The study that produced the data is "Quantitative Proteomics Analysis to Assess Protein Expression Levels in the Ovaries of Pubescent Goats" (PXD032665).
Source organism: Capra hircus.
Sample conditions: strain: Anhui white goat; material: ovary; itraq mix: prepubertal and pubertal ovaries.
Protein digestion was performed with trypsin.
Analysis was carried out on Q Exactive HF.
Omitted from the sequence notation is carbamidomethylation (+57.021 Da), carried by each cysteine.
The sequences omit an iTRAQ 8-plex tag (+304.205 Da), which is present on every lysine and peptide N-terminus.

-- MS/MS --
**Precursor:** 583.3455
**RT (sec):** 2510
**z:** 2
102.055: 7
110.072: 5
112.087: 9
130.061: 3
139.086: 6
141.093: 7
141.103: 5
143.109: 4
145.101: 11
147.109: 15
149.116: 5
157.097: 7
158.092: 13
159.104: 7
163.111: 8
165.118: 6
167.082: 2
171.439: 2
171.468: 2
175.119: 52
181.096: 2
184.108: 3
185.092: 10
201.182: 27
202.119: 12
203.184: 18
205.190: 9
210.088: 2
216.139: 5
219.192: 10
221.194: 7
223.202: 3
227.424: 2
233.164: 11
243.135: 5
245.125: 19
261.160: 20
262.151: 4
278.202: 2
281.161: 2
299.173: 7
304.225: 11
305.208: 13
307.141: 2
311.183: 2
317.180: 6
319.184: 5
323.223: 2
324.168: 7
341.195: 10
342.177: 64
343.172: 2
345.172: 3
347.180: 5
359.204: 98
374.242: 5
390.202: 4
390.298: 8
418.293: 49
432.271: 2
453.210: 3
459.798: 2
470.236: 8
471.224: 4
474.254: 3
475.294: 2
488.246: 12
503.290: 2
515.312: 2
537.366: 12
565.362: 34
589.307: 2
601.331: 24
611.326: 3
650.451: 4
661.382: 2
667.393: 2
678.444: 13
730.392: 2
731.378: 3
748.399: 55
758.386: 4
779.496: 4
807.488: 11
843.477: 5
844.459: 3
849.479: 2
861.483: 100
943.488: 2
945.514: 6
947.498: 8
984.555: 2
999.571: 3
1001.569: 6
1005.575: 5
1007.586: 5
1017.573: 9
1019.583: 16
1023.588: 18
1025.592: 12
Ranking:
#1 LFLEPSR (0.99)
Modifications: only the fixed ones | Formula: C47[13C]7H88N13[15N]O14 | Calculated mass: 1164.6810 Da | Matched intensity: 54% | Bonds covered: 6 of 6 | Species: Capra hircus | Order not fixed by the main ion series: none
Peaks accounted for: 102.055 imm. E; 112.087 imm. R-NH3; 157.097 PS-CO internal; 158.092 y1-NH3; 167.082 PS-H2O internal; 175.119 y1; 185.092 PS internal; 233.164 FL-CO internal; 243.135 LE internal; 245.125 y2-NH3; 261.160 FL internal; 262.151 y2; 341.195 y3-H2O; 342.177 y3-NH3; 359.204 y3; 390.202 FLE internal; 390.298 a1; 418.293 b1; 470.236 y4-H2O; 471.224 y4-NH3; 488.246 y4; 537.366 a2; 565.362 b2; 601.331 y5; 650.451 a3; 678.444 b3; 730.392 y6-H2O; 731.378 y6-NH3; 748.399 y6; 779.496 a4; 807.488 b4